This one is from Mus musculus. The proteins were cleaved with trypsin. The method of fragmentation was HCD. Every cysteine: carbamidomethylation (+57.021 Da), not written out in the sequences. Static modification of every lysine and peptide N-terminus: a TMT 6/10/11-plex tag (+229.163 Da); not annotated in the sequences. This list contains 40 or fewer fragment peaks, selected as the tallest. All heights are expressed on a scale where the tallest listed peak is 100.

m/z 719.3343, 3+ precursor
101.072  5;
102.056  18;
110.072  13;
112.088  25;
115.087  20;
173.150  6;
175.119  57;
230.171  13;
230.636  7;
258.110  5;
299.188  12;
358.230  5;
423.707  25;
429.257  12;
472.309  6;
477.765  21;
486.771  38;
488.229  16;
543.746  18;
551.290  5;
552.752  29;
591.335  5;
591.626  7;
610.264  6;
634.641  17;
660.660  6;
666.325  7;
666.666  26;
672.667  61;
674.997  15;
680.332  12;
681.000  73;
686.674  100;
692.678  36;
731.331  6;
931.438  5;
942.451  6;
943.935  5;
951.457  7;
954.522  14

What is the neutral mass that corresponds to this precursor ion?
Evaluating 3 × (m/z − 1.00728) gives 2154.981 Da.

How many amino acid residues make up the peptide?
Its length is 14 residues.

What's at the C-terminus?
R, arginine.

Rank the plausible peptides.
QRT(ph)LEDEEEQERER
Posterior probability: 99%
Competing matches: n/a

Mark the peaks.
precursor-H3PO4+++ at 686.674 | y1 at 175.119 | y8++ at 552.752 | Imm-R-NH3 at 112.088 | y6++ at 423.707 | b6-H3PO4++ at 477.765 | Imm-E at 102.056 | y8-H2O++ at 543.746 | y7++ at 488.229 | b6-H3PO4 at 954.522 | intact tag at 230.171 | b3-H3PO4++ at 299.188 | y3++ at 230.636 | y11++ at 731.331 | y9++ at 610.264 | b13-H3PO4++ at 942.451 | b1 at 358.230 | Imm-Q at 101.072 | internal EQ at 258.110

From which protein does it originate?
Ladinin-1 (Lad1, P57016), residues 17 to 30.

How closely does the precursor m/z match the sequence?
The calculated m/z is 719.3321, so the error is +3.0 ppm.

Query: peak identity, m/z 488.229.
The signal at m/z 488.229 is annotated y7++: the last 7 residues (EEQERER), charge 2+.